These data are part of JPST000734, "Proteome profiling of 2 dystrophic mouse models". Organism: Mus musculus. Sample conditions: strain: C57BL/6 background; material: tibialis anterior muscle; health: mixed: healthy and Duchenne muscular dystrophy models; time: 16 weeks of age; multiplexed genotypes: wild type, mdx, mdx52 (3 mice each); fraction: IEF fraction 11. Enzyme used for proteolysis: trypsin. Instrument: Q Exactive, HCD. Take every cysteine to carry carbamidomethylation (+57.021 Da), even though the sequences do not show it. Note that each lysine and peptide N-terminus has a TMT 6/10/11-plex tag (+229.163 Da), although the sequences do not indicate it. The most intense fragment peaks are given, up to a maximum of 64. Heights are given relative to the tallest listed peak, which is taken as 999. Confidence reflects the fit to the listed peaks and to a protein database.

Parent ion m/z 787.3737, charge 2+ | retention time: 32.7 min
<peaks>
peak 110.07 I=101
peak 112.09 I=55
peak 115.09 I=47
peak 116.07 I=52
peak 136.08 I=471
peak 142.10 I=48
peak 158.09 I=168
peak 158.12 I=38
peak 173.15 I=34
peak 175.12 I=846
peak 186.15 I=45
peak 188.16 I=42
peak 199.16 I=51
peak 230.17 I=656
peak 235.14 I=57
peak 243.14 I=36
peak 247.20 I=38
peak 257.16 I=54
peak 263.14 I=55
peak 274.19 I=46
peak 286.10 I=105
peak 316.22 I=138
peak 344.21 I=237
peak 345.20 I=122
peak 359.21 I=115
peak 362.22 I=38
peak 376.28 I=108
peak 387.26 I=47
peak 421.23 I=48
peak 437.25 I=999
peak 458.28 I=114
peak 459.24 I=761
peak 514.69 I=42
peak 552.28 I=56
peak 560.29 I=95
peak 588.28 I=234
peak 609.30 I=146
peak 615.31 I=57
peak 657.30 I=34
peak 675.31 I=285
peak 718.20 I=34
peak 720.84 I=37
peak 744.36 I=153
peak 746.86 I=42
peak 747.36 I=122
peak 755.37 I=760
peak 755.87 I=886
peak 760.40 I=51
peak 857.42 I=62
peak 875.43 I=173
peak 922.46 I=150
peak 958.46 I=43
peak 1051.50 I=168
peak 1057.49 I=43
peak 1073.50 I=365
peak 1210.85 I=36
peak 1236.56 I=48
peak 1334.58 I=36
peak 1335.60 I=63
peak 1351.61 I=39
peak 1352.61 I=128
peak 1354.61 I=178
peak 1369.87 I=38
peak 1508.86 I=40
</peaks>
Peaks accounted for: immonium R-NH3 112.09, immonium Y 136.08, y1-NH3 158.09, y1 175.12, intact tag 230.17, internal-YV-CO 235.14, y2-NH3 257.16, internal-YV 263.14, y2 274.19, a1 316.22, b1 344.21, y3 437.25, b2 459.24, y4 552.28, a3 560.29, b3 588.28, b4-H2O 657.30, b4 675.31, p-CH4SO++ 755.37, p-CH4SO++ 13C 755.87, b6-H2O 857.42, b6 875.43, y8-CH4SO 922.46, b7-CH4SO 958.46, y9-CH4SO 1051.50, b8-CH4SO 1073.50, b9-CH4SO 1236.56
First choice: NDESLSM[Oxidation]DYVR 99%
Mods: oxidation on M7
Formula: C62[13C]4H105N16[15N]O25S
Monoisotopic mass: 1572.7293 Da
Error: +2.3 ppm
Explained intensity: 76%
Cleavages seen: 9 of 10
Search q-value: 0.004
Source protein: Intermembrane lipid transfer protein VPS13A (Vps13a, Q5H8C4)
Residues: 1904-1914
Organism: Mus musculus
Measured neutral mass: 1572.733 Da
Residues the ladder does not order: L5-S6